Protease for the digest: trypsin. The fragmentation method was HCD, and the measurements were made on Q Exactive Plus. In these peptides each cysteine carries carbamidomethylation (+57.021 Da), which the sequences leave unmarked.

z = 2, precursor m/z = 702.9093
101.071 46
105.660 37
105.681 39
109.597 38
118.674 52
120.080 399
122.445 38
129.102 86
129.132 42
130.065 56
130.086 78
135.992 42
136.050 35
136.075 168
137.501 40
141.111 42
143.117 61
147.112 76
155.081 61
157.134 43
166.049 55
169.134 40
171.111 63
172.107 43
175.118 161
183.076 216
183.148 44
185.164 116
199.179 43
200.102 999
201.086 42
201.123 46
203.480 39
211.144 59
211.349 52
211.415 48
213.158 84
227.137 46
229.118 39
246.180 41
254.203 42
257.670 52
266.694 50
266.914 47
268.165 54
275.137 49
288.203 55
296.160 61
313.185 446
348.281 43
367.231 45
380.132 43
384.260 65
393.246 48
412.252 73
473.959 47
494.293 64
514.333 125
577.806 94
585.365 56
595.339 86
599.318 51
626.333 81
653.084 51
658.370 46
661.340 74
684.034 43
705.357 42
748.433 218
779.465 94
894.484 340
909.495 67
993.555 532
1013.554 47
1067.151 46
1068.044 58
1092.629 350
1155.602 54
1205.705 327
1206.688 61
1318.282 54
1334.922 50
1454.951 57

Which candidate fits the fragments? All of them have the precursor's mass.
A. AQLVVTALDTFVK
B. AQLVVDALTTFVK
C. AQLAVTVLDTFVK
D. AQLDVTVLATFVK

Pick B, AQLVVDALTTFVK. b and y ion matches: 11 for A, 13 for B, 8 for C and 8 for D.

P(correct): 99%
Marked peaks: 101.071 immonium Q | 120.080 immonium F | 129.102 y1-H2O | 130.086 y1-NH3 | 147.112 y1 | 172.107 a2 | 183.076 b2-NH3 | 185.164 int(LV-CO) | 200.102 b2 | 213.158 int(LV) | 246.180 y2 | 296.160 b3-NH3 | 313.185 b3 | 384.260 a4 | 393.246 y3 | 412.252 b4 | 494.293 y4 | 595.339 y5 | 779.465 y7 | 894.484 y8 | 993.555 y9 | 1092.629 y10 | 1205.705 y11